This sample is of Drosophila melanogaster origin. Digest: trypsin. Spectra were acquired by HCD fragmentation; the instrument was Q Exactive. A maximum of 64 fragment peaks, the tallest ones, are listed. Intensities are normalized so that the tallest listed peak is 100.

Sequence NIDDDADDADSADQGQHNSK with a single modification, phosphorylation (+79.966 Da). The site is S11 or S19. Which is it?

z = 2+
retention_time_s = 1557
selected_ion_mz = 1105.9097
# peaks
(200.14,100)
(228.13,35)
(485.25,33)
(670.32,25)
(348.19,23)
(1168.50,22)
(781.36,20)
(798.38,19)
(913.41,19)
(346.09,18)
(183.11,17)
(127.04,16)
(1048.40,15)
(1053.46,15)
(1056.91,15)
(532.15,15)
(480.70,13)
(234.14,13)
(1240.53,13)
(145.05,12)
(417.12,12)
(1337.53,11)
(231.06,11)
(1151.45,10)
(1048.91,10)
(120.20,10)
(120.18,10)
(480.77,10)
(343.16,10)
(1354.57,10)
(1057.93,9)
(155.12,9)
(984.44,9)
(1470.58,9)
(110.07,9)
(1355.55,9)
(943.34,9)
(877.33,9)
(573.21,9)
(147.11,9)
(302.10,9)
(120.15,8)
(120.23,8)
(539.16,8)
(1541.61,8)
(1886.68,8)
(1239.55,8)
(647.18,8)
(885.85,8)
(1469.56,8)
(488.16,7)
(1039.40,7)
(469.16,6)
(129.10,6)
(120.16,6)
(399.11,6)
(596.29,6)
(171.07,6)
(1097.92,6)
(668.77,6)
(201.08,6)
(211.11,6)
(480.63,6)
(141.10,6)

The ion evidence from y3 at 348.19, y4 at 485.25 and y6 at 670.32 matches a modified S11 and not a modification on S19. Answer: S11 (NIDDDADDADS(+79.97)ADQGQHNSK).

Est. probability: 99%
Identified fragments:
147.11  y1
234.14  y2
348.19  y3
485.25  y4
670.32  y6
798.38  y7
913.41  y8
984.44  y9
1151.45  y10
1337.53  y12
877.33  y16^2+
228.13  b2
343.16  b3
573.21  b5
129.10  y1-H2O
781.36  y7-NH3
1053.46  y10-H3PO4
1168.50  y11-H3PO4
1239.55  y12-H3PO4
1354.57  y13-H3PO4
885.85  y17-H3PO4^2+
943.34  y18-H3PO4^2+
211.11  b2-NH3
200.14  a2
1056.91  precursor-H3PO4^2+
231.06  int(DD)
302.10  int(DDA)
346.09  int(DDD)
417.12  int(DDDA)
110.07  Imm-H